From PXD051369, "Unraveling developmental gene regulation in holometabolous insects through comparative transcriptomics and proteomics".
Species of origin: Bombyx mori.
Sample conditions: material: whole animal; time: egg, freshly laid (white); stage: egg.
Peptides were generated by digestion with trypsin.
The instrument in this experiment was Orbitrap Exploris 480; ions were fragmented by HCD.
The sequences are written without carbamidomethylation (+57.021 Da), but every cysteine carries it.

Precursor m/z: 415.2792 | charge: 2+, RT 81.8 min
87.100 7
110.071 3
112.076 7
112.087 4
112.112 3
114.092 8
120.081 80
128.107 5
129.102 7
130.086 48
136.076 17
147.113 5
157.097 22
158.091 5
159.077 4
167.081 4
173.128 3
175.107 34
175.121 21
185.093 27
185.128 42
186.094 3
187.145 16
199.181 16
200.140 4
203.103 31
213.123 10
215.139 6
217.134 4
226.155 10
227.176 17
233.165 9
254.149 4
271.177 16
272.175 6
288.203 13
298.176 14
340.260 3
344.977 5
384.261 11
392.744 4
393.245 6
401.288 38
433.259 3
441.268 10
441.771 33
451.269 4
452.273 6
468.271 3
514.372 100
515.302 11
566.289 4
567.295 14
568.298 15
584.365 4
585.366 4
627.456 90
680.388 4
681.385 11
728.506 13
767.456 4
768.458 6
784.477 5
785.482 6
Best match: TTILILR (firm, 99%)
PTMs: none; Formula: C38H72N10O10; Calculated monoisotopic mass: 828.5433 Da; Bond coverage: 6 of 6; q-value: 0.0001; Protein: Uncharacterized protein (A0A8R2QWV4); Location: 64-70; Taxon: Bombyx mori
Fragment annotation: 175.121 is y_1 | 288.203 is y_2 | 401.288 is y_3 | 514.372 is y_4 | 627.456 is y_5 | 728.506 is y_6 | 203.103 is b_2 | 158.091 is y_1-NH3 | 271.177 is y_2-NH3 | 384.261 is y_3-NH3 | 185.093 is b_2-H2O | 298.176 is b_3-H2O | 175.107 is a_2 | 187.145 is internal-TI-CO | 199.181 is internal-IL-CO | 215.139 is internal-TI | 227.176 is internal-IL | 340.260 is internal-ILI | 112.087 is Imm-R-NH3